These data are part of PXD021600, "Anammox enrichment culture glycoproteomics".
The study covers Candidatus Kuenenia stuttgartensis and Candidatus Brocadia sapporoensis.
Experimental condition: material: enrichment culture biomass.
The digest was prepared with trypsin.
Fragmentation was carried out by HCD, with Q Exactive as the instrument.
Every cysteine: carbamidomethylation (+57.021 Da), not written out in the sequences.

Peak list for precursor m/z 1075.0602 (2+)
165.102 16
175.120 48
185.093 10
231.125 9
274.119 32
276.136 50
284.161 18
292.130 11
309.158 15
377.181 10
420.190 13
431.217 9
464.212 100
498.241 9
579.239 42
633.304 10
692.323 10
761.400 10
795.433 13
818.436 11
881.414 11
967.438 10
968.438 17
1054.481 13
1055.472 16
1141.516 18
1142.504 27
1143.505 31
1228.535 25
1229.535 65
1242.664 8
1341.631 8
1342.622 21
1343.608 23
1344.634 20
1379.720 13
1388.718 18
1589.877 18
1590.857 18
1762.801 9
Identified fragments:
* 185.093 = b2-18
* 284.161 = b3-18
* 431.217 = b4
* 633.304 = y5
* 761.400 = y6
* 795.433 = y13^2+
* 818.436 = b14-18^2+
* 1242.664 = y10
* 1379.720 = y11
* 1388.718 = b12
* 1589.877 = y13
Proposed peptide: TTVEEPIHIRPDKHYNSI
Estimated probability: 90%
Alternative assignments: none found
Chemical formula: C95H149N27O30 | Theoretical neutral mass: 2148.0964 Da | Error: +4.4 ppm | Matched intensity: 17% | Backbone bonds with an ion: 6 of 17 | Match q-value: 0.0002 | Source protein: Nitrite oxidoreductase subunit B (narH, Q1PZD5) | Position in protein: 393-410 | Protein's organism: Kuenenia stuttgartiensis | Order not fixed by the main ion series: T1-E4, P6-I7, I9-D12, H14-I18